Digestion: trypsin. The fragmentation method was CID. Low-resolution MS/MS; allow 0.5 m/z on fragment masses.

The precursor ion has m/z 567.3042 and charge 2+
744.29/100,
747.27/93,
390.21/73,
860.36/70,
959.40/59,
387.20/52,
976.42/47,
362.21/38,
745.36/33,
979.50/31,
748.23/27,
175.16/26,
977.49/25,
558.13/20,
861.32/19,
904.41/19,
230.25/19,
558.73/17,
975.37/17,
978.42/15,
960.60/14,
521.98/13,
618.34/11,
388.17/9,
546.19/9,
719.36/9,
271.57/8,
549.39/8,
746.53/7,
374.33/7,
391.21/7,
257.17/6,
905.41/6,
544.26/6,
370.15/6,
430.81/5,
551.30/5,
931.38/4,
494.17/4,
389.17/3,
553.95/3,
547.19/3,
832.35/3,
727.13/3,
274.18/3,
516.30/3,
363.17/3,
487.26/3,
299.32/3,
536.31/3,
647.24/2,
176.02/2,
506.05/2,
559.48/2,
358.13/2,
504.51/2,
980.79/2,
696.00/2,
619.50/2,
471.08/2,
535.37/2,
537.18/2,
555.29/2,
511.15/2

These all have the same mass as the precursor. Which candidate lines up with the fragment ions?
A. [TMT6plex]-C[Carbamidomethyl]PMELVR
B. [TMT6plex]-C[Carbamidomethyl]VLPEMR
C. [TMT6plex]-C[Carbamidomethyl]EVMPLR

A, [TMT6plex]-C[Carbamidomethyl]PMELVR. Matched ions (b and y): 12 for A, 4 for B and 6 for C.

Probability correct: 99%
Peak identities: 744.29 y6; 747.27 b4; 390.21 b1; 860.36 b5; 959.40 b6; 387.20 y3; 362.21 a1; 745.36 y6 M+1; 748.23 b4 M+1; 175.16 y1; 558.13 precursor-H2O²⁺; 861.32 b5 M+1; 618.34 b3; 388.17 y3 M+1; 391.21 b1 M+1; 257.17 y2-NH3; 370.15 y3-NH3; 832.35 a5; 274.18 y2; 516.30 y4; 487.26 b2; 647.24 y5; 619.50 b3 M+1